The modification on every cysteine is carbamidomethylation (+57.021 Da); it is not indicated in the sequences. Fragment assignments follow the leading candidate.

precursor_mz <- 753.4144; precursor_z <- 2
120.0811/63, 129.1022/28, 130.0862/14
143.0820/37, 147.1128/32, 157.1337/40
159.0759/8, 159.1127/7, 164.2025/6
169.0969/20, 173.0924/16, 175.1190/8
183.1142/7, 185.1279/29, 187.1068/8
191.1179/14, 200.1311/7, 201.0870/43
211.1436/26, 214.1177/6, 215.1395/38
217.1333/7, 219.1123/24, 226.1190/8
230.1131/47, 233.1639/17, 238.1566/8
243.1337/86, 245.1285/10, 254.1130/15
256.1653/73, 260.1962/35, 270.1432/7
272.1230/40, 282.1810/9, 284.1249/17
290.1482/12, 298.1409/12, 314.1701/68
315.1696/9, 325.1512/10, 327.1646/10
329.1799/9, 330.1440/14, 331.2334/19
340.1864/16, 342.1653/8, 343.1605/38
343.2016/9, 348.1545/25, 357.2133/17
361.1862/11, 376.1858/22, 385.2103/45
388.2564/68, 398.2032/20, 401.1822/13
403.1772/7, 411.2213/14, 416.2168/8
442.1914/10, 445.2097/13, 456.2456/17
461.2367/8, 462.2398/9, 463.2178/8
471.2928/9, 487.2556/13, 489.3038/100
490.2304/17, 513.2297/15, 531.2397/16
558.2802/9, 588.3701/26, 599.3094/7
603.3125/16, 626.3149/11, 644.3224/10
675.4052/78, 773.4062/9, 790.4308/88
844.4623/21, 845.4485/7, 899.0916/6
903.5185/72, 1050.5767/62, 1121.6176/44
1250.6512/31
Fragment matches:
m/z 120.0811: imm F
m/z 129.1022: y1-H2O+
m/z 130.0862: y1-NH3+
m/z 143.0820: b2+
m/z 147.1128: y1+
m/z 157.1337: AI-CO internal
m/z 159.0759: TG internal
m/z 159.1127: SV-CO internal
m/z 169.0969: SV-H2O internal
m/z 173.0924: EA-CO internal
m/z 185.1279: AI internal
m/z 187.1068: SV internal
m/z 191.1179: AF-CO internal
m/z 201.0870: EA internal
m/z 215.1395: IE-CO internal
m/z 219.1123: AF internal
m/z 230.1131: TGA internal
m/z 238.1566: b3-H2O+
m/z 243.1337: IE internal
m/z 256.1653: b3+
m/z 260.1962: y2+
m/z 314.1701: AIE internal
m/z 329.1799: VTGA internal
m/z 330.1440: EAF-H2O internal
m/z 331.2334: y3+
m/z 348.1545: EAF internal
m/z 357.2133: a4+
m/z 376.1858: FID internal
m/z 385.2103: b4+
m/z 388.2564: y4+
m/z 456.2456: b5+
m/z 461.2367: IEAF internal
m/z 463.2178: FIDS internal
m/z 471.2928: y5-H2O+
m/z 489.3038: y5+
m/z 588.3701: y6+
m/z 603.3125: b6+
m/z 675.4052: y7+
m/z 773.4062: y8-NH3+
m/z 790.4308: y8+
m/z 903.5185: y9+
m/z 1050.5767: y10+
m/z 1121.6176: y11+
m/z 1250.6512: y12+
Proposed sequence: AAIEAFIDSVTGALK
Confidence: confident, 99%
Molecular formula: C68H112N16O22
Precursor mass error: +0.4 ppm
Matched intensity: 74%
Protein: DNA-binding protein HU-alpha (HU-2) (hupA, B4EYT5)
Organism: Proteus mirabilis
Observed mass: 1504.814 Da

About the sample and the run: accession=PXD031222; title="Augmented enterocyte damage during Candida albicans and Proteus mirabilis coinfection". The study's record names Candida albicans and Proteus mirabilis HI4320. Sample conditions: strain: HI4320; medium: KBM cell culture medium; treatment: none (unconditioned medium); time: 5 h. Cleaved with trypsin. For these measurements the instrument was Q Exactive HF.